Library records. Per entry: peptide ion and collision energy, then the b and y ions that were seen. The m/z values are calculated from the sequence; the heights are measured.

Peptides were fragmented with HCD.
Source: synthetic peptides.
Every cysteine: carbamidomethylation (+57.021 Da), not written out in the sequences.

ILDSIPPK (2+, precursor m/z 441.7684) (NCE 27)
147.11   0.03 "y1"
227.18   0.23 "b2"
244.17   0.10 "y2"
341.22   1.00 "y3"
385.23   0.02 "y7^2"
429.23   0.04 "b4"
454.30   0.03 "y4"
541.33   0.09 "y5"
656.36   1.00 "y6"
769.45   0.46 "y7"

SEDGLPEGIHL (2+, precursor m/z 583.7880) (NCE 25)
132.10   0.01 "y1"
217.08   0.18 "b2"
269.16   0.07 "y2"
332.11   0.07 "b3"
333.18   0.02 "y6^2"
382.24   0.01 "y3"
389.13   0.10 "b4"
389.73   0.01 "y7^2"
439.27   0.04 "y4"
502.21   0.16 "b5"
518.24   0.01 "b10^2"
540.27   0.01 "y10^2"
568.31   0.02 "y5"
599.27   0.01 "b6"
665.36   1.00 "y6"
728.31   0.01 "b7"
778.45   0.03 "y7"
835.47   0.08 "y8"
898.42   0.01 "b9"
950.49   0.27 "y9"

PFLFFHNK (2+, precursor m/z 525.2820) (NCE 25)
147.11   0.05 "y1"
245.13   0.77 "b2"
261.16   0.21 "y2"
358.21   0.30 "b3"
395.21   0.01 "b6^2"
398.21   0.13 "y3"
403.22   0.04 "y6^2"
452.23   0.06 "b7^2"
476.76   0.12 "y7^2"
505.28   0.07 "b4"
545.28   0.25 "y4"
652.35   0.03 "b5"
692.35   0.55 "y5"
789.41   0.13 "b6"
805.44   1.00 "y6"
903.45   0.04 "b7"
952.50   0.46 "y7"